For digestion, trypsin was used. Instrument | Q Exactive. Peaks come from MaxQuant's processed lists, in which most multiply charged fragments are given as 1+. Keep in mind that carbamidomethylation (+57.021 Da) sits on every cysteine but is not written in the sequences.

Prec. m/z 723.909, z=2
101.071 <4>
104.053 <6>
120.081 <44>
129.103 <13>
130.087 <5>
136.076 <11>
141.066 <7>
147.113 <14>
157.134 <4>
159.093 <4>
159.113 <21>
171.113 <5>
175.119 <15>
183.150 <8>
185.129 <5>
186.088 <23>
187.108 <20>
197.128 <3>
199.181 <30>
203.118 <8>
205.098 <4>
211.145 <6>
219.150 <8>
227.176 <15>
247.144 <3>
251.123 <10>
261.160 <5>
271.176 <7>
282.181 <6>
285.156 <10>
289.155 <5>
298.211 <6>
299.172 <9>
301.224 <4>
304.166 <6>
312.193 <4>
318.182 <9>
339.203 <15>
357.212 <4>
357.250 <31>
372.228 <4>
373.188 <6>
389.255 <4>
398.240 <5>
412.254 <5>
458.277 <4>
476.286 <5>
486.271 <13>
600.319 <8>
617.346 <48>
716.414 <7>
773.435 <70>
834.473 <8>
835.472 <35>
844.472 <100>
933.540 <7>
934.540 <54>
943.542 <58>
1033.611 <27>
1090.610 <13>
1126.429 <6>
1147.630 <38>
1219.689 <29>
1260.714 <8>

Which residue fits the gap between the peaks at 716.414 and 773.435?
Gap: 57.021 | Match: glycine (G) | Residue mass: 57.021

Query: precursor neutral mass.
1445.803 Da = 2 × (m/z − 1.00728).

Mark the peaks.
175.119: y1 | 617.346: y5 | 716.414: y6 | 773.435: y7 | 844.472: y8 | 943.542: y9 | 1090.610: y10 | 1147.630: y11 | 1260.714: y12 | 187.108: b2 | 357.212: b4 | 600.319: y5-NH3 | 282.181: b3-H2O | 339.203: b4-H2O | 486.271: b5-H2O | 159.113: a2 | 171.113: internal LG | 183.150: internal PI-CO | 197.128: internal VP | 205.098: internal GF | 211.145: internal PI | 219.150: internal FV-CO | 247.144: internal FV | 304.166: internal GFV | 312.193: internal PIT | 318.182: internal LGF | 104.053: immonium M | 120.081: immonium F

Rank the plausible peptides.
- SVLGFVAGVPITMR [99%]

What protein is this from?
Glycylpeptide N-tetradecanoyltransferase (Tb10.61.2550, Q388H8), residues 115 to 128.

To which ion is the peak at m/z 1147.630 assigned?
m/z 1147.630 = y11; the last 11 residues (GFVAGVPITMR), charge 1+.

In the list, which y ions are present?
y1, y5, y6, y7, y8, y9, y10, y11 and y12.